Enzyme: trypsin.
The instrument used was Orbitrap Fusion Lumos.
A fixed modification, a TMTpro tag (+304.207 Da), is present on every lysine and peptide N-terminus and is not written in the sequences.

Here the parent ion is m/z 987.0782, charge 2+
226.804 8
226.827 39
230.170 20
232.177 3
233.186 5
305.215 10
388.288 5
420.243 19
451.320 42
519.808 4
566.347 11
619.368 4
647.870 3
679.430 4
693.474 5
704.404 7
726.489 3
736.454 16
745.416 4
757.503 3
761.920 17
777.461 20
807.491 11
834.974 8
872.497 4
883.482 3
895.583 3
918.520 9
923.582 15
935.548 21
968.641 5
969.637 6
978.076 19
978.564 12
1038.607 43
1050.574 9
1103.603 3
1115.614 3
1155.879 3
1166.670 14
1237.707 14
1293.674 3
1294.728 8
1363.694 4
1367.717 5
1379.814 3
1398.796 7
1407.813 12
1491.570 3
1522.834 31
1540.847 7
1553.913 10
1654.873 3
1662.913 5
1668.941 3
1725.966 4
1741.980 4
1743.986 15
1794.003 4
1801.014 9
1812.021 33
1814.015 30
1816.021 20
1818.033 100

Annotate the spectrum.
y1 451.320
y2 566.347
y3 679.430
y4 736.454
y5 807.491
y6 935.548
y7 1050.574
y9 1553.913
y9^2 777.461
b1 420.243
b3 923.582
b4 1038.607
b5 1166.670
b6 1237.707
b7 1294.728
b7^2 647.870
b8 1407.813
b8^2 704.404
b9 1522.834
b9^2 761.920
y6-NH3 918.520
a3 895.583
a8 1379.814
precursor-H2O^2 978.076
precursor-NH3^2 978.564
whole tag 305.215

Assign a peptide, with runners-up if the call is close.
DAKDQAGIDK (confidence 99%)

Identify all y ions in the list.
y1, y2, y3, y4, y5, y6, y7 and y9.

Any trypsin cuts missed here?
1 left uncut: after K3.